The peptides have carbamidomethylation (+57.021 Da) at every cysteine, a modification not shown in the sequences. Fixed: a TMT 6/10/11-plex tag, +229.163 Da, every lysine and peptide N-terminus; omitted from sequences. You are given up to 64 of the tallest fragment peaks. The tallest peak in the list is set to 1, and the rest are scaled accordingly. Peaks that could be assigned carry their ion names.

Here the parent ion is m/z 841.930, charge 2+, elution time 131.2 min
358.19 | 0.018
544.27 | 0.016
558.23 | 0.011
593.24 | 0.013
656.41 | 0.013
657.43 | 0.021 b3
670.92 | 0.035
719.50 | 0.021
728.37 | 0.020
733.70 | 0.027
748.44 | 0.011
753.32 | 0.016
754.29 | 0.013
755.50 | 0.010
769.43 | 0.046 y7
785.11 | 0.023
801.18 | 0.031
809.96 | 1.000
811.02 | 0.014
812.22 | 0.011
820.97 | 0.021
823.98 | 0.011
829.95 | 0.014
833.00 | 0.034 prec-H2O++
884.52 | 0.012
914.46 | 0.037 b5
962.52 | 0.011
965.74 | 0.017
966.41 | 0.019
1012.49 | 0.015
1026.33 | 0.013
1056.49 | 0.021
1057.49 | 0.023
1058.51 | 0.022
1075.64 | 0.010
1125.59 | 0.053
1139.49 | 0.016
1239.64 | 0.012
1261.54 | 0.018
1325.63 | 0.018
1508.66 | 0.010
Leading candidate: QWLQEAM(ox)SAAFR
Certainty: 90%
Modified residues: oxidation on M7; Matched intensity: 8%; Cleavages seen: 2 of 11; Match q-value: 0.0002; From protein: Hsp70-binding protein 1 (HSPBP1, Q9NZL4); Position in protein: 73-84; Precursor neutral mass: 1681.845 Da; Order taken from the database: Q1-L3, Q4-E5, A6-R12

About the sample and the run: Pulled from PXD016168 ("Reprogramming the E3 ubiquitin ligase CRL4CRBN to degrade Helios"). Organism of origin: Homo sapiens. Sample conditions: run type: fraction series; strain: Jurkat; material: cells; health: T-cell acute lymphoblastic leukemia cell line; time: 4 hours; tmt channels: vehicle (DMSO) x3, ALV1 1 µM, ALV2 1 µM; fraction: 4. Digestion was done with trypsin. The spectra come from Orbitrap Fusion Lumos, and fragmentation was by CID. Fragment tolerance: 0.5 m/z.